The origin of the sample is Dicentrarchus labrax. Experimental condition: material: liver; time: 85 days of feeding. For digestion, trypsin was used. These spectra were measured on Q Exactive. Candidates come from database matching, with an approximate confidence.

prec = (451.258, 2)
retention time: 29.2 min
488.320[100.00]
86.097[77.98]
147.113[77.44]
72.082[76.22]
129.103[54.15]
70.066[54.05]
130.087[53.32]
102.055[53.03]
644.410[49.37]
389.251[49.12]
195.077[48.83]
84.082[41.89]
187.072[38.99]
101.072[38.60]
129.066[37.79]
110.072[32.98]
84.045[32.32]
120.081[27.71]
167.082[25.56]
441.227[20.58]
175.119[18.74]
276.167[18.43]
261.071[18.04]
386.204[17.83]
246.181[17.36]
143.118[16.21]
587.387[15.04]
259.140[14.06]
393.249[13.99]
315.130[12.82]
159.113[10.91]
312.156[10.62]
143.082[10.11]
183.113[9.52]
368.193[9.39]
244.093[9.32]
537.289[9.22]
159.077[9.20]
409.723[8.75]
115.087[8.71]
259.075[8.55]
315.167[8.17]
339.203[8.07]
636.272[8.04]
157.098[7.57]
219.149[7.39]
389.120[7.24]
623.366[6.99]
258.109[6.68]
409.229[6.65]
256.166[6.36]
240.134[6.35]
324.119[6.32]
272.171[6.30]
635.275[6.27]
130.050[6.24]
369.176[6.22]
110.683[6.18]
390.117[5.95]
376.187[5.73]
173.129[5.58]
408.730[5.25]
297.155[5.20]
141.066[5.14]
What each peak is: y4 at 488.320 | imm(L/I) at 86.097 | imm(V) at 72.082 | imm(E) at 102.055 | y6 at 644.410 | y3 at 389.251 | a2 at 101.072 | b2 at 129.066 | imm(E-H2O) at 84.045 | y1 at 175.119 | y2 at 276.167 | y5 at 587.387 | y2-NH3 at 259.140 | b4 at 315.130 | int GEG at 244.093 | b3 at 258.109 | int GVV at 256.166
Best candidate: AGEGVVITR
Probability: 99%
Mods: none
Chemical formula: C38H68N12O13
Bond coverage: 7 of 8
Measured neutral mass: 900.501 Da
Residues whose order the peaks leave open: A1-G2